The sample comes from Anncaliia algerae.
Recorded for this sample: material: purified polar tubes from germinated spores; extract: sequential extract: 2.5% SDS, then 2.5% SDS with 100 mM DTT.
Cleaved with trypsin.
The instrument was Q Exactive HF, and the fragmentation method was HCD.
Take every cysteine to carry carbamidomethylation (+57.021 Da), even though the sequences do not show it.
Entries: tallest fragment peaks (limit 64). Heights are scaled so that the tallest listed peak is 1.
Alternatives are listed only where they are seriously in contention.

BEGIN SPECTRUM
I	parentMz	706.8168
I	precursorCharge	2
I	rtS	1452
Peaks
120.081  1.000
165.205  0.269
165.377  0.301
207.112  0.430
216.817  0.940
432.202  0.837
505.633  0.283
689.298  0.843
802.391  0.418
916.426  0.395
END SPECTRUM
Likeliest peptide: FSDFNIQEPCR
Estimated confidence: very likely
Competing matches: nothing close
Theoretical neutral mass: 1411.6190 Da | Share of listed intensity explained: 69% | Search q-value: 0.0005 | Protein match: Uncharacterized protein (H312_01970, A0A059F044) | Protein positions: 784-794 | Neutral mass: 1411.619 Da
Annotation: 120.081 [Imm-F]; 689.298 [y5]; 432.202 [y3]; 207.112 [a2]; 802.391 [y6]; 916.426 [y7]